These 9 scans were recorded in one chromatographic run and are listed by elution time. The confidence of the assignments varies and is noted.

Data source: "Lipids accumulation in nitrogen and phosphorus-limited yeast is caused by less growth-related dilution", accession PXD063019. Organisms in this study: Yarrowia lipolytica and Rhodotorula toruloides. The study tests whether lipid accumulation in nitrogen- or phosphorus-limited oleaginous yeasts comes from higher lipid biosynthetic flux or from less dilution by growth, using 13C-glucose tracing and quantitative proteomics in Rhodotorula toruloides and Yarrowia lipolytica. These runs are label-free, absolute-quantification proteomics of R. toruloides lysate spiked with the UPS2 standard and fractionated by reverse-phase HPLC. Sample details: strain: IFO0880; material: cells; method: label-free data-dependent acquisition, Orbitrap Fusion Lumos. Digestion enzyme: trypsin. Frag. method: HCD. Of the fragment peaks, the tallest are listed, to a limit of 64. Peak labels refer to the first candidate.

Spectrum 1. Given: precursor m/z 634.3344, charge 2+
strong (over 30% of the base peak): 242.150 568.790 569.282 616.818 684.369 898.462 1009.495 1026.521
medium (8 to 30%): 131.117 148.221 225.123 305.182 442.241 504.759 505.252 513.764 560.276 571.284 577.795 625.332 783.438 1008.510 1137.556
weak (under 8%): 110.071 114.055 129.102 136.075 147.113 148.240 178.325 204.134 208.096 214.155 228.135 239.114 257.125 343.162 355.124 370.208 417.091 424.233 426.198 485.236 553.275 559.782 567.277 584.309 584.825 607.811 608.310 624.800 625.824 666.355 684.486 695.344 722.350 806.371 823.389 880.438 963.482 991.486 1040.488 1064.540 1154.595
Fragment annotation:
110.07 H immonium
129.10 y1-H2O
147.11 y1
204.13 y2
214.16 a2
225.12 b2-NH3
239.11 internal HT
242.15 b2
257.13 internal QQ
305.18 y3
343.16 internal QDV
370.21 b3
424.23 y4-H2O
442.24 y4
485.24 b4
504.76 y9-H2O 2+
505.25 y9-NH3 2+
513.76 y9 2+
553.28 y5-H2O
567.28 b5-NH3
568.79 y10-H2O 2+
569.28 y10-NH3 2+
571.28 y5
577.80 y10 2+
584.31 b5
625.33 precursor-H2O 2+
625.82 precursor-NH3 2+
666.36 y6-H2O
684.37 y6
783.44 y7
898.46 y8
963.48 b8
1008.51 y9-H2O
1009.50 y9-NH3
1026.52 y9
1064.54 b9
1137.56 y10-NH3
Potential peptides: {"LQQDVLEHTGK": "99%"}
Calculated mass: 1266.6568 Da; Precursor neutral mass: 1266.654 Da; Stretches of unproven order: none

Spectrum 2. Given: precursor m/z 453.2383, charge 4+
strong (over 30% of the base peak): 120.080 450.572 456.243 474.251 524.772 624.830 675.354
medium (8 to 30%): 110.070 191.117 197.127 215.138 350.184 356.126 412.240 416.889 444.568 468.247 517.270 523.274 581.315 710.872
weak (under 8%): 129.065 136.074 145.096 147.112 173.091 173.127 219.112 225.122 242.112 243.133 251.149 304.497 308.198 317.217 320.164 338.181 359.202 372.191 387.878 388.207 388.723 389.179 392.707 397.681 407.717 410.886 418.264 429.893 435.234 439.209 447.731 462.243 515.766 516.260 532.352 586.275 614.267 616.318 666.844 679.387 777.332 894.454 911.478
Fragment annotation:
110.07 H immonium
120.08 F immonium
145.10 internal AT-CO
173.09 internal AT
191.12 internal FA-CO
215.14 a2
219.11 internal FA
225.12 b2-H2O
243.13 b2
251.15 internal IH
304.50 y8 3+
338.18 internal SIH
350.18 y9 3+
359.20 y3
372.19 b3-H2O
387.88 y10 3+
392.71 y14 4+
407.72 y7 2+
416.89 y11 3+
435.23 internal SIHP
447.73 y8-NH3 2+
450.57 y12 3+
456.24 y8 2+
474.25 y13 3+
515.77 y9-H2O 2+
516.26 y9-NH3 2+
523.27 y14 3+
524.77 y9 2+
581.32 y10 2+
616.32 y11-NH3 2+
624.83 y11 2+
666.84 y12-NH3 2+
675.35 y12 2+
710.87 y13 2+
894.45 y8-NH3
911.48 y8
Potential peptides: {"ELFATSIHPANNRPSR": "99%"}
Calculated mass: 1808.9282 Da; Precursor neutral mass: 1808.924 Da; Stretches of unproven order: E1-L2, A10-R13, P14-R16

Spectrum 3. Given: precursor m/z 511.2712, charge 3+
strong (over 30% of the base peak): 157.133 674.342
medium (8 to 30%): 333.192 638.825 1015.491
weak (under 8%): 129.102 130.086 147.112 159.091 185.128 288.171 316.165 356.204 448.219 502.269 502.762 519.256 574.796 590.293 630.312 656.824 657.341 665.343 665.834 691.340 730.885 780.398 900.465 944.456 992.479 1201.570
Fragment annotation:
129.10 y1-H2O
130.09 y1-NH3
147.11 y1
157.13 a2
159.09 W immonium
185.13 b2
316.17 y2-NH3
333.19 y2
356.20 internal AQR
448.22 y3
519.26 y4
574.80 y10 2+
590.29 y5
630.31 y11-NH3 2+
638.83 y11 2+
665.34 y12-H2O 2+
665.83 y12-NH3 2+
674.34 y12 2+
691.34 y6
730.89 y13 2+
992.48 y9
Potential peptides: {"AIAQRPGFTAADWK": "90%", "ALAQRPGFTAADWK": "5%"}
The sequence fits with Ile and with Leu.
Calculated mass: 1530.7943 Da; Precursor neutral mass: 1530.792 Da; Stretches of unproven order: P6-F8

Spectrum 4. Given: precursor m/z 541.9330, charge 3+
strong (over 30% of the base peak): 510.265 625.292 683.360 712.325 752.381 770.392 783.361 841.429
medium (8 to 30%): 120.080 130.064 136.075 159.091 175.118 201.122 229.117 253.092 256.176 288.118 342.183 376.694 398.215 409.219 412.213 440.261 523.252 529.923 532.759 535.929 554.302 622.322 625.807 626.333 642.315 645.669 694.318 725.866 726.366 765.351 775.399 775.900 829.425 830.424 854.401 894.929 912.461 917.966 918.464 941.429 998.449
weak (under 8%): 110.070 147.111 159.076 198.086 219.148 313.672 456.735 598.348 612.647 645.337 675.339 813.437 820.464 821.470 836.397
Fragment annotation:
120.08 b2-NH3 2+
159.08 internal SA
159.09 W immonium
175.12 y1
256.18 b2
313.67 b5 2+
342.18 b6 2+
376.69 b7-H2O 2+
409.22 y3
412.21 b8-H2O 2+
440.26 b4
456.74 b9 2+
510.27 y4
535.93 precursor-H2O 3+
598.35 a5
625.29 y5
626.33 b5
683.36 b6
694.32 y6-H2O
712.33 y6
752.38 b7-H2O
765.35 y7-H2O
770.39 b7
783.36 y7
813.44 a8
841.43 b8
854.40 y8
912.46 b9
941.43 y9
998.45 y10
Potential peptides: {"RVPSWGSAASDTFSR": "99%"}
Calculated mass: 1622.7801 Da; Precursor neutral mass: 1622.777 Da; Stretches of unproven order: R1-V2, P3-S4, F13-S14

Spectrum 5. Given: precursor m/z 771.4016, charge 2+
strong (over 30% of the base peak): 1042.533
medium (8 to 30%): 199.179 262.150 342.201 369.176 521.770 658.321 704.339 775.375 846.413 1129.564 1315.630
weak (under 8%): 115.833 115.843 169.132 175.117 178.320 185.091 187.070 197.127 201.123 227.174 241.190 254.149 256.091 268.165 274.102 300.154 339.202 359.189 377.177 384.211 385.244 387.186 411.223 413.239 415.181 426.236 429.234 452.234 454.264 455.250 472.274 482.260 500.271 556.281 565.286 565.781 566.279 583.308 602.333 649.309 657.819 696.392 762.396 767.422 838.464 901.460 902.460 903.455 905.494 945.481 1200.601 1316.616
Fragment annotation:
169.13 internal PV-CO
175.12 y1
185.09 internal SP
187.07 internal DA
197.13 internal PV
199.18 a2
227.17 b2
256.09 internal DAS-H2O
262.15 y2
268.17 internal PVA
274.10 internal DAS
300.15 internal LDA
339.20 internal PVAA
342.20 b3
377.18 y3
385.24 a4
387.19 internal LDAS
413.24 b4
472.27 a5
482.26 b5-H2O
500.27 b5
521.77 y10 2+
556.28 y11-H2O 2+
565.29 y11 2+
649.31 y13-H2O 2+
658.32 y13 2+
696.39 b7
704.34 y6
762.40 precursor-H2O 2+
767.42 b8
775.38 y7
838.46 b9
846.41 y8
945.48 y9
1042.53 y10
1129.56 y11
1200.60 y12
1315.63 y13
Potential peptides: {"LLDASPVAAPMVDSR": "99%"}
Calculated mass: 1540.7919 Da; Taxon: Rhodotorula toruloides; Precursor neutral mass: 1540.789 Da; Stretches of unproven order: P10-V12

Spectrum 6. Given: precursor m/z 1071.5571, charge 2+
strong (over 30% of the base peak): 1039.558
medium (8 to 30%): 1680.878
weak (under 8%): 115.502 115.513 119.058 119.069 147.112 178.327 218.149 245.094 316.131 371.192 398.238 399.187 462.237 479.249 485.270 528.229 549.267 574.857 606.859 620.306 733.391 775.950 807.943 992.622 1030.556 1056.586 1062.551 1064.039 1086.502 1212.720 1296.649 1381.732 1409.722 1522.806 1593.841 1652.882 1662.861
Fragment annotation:
147.11 y1
218.15 y2
316.13 internal PM[+15.9949]A
371.19 a4
398.24 y4-CH4SO
399.19 b4
462.24 y4
485.27 y5-CH4SO
528.23 b5
549.27 y5
574.86 y11-CH4SO 2+
606.86 y11 2+
620.31 y6
733.39 y7
775.95 y15-CH4SO 2+
807.94 y15 2+
1039.56 precursor-CH4SO 2+
1062.55 precursor-H2O 2+
1086.50 b10
1212.72 y11
1296.65 b12
1381.73 a13
1409.72 b13
1522.81 b14
1593.84 b15
1652.88 a16
1662.86 b16-H2O
1680.88 b16
Potential peptides: {"[-17.0265]-QSSLELSSDRPIILASPM[+15.9949]AK": "99%"}
Calculated mass: 2141.1038 Da; Precursor neutral mass: 2141.100 Da; Stretches of unproven order: Q1-L4, L6-D9, P11-I12, P17-M18

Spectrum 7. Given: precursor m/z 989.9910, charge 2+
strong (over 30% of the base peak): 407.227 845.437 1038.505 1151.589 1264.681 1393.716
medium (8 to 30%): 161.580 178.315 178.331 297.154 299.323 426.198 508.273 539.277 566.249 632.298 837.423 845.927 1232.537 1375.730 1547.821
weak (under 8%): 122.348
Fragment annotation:
297.15 internal PAQ
407.23 y3
426.20 internal PAQE
508.27 y4
539.28 internal PAQEL
837.42 y7
845.44 y15 2+
1038.51 y9
1151.59 y10
1264.68 y11
1393.72 y12
Potential peptides: {"MSAPAQELISNTDLTPYK": "90%"}
Calculated mass: 1977.9717 Da; Precursor neutral mass: 1977.967 Da; Stretches of unproven order: M1-A3, P4-Q6, S10-N11, T12-L14, P16-K18

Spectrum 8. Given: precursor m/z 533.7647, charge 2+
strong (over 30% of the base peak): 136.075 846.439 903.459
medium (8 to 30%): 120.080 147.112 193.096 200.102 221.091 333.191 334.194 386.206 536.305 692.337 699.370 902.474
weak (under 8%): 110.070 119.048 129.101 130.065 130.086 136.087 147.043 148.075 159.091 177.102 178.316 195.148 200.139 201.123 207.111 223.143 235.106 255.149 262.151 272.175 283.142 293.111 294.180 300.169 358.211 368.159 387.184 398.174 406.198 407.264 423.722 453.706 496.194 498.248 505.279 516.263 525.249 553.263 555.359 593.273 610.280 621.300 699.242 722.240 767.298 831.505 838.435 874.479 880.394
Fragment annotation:
120.08 F immonium
129.10 y1-H2O
130.09 y1-NH3
136.08 Y immonium
147.11 y1
193.10 a2
221.09 b2
293.11 internal YE
294.18 y2
368.16 b3
406.20 internal YEL
407.26 y3
423.72 y6 2+
525.25 precursor-NH3 2+
536.31 y4
553.26 internal FYEL
699.37 y5
846.44 y6
903.46 y7
Potential peptides: {"YGFYELFK": "99%"}
Calculated mass: 1065.5171 Da; Taxon: Yarrowia lipolytica; Precursor neutral mass: 1065.515 Da; Stretches of unproven order: none

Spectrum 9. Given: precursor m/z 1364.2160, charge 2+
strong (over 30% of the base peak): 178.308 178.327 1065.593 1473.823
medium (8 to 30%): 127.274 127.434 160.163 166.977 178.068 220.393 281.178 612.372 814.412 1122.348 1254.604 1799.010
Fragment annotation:
612.37 y6
814.41 b8
1065.59 y11
1254.60 b12
1473.82 y15
1799.01 y18
Potential peptides: {"SMSQPIAVDPDLPPTLPPTSAPPLSAK": "60%", "none of these": "40%"}
Precursor neutral mass: 2726.417 Da